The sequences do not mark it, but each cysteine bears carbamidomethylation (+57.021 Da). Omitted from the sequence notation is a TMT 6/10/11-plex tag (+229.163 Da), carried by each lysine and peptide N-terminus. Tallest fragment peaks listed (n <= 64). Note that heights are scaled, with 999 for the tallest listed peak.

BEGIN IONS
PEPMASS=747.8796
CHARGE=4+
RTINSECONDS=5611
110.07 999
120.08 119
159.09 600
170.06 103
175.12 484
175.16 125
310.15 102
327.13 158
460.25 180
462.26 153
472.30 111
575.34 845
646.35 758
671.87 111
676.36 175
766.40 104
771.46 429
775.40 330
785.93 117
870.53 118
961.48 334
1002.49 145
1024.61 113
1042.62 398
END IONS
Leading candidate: MTLPVVATHYLDNTNQWESVGIDR 0.99
Molecular formula: C129[13C]4H207N34[15N]O41S | Precursor mass error: -4.0 ppm | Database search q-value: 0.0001 | From protein: Complement C3a, tandem duplicate 3 (c3a.3, F1QX13) | Protein positions: 1009-1032 | Taxon: Danio rerio | Order taken from the database: M1-T2, P4-V5, A7-T8, H9-Y10, L11-D12, N13-Q16, S19-V20, G21-D23
Annotated peaks:
110.07 → imm(H)
575.34 → b3
646.35 → y6
159.09 → imm(W)
175.12 → y1
771.46 → b5
1042.62 → b8
961.48 → y8
775.40 → y7
460.25 → y4
462.26 → b2
870.53 → b6
785.93 → b12++
1024.61 → b8-H2O
671.87 → b10++
310.15 → internal ATH

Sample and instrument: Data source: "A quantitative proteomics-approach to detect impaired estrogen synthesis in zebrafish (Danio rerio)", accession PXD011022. Species: Danio rerio. Digestion enzyme: trypsin. For these measurements the instrument was Q Exactive.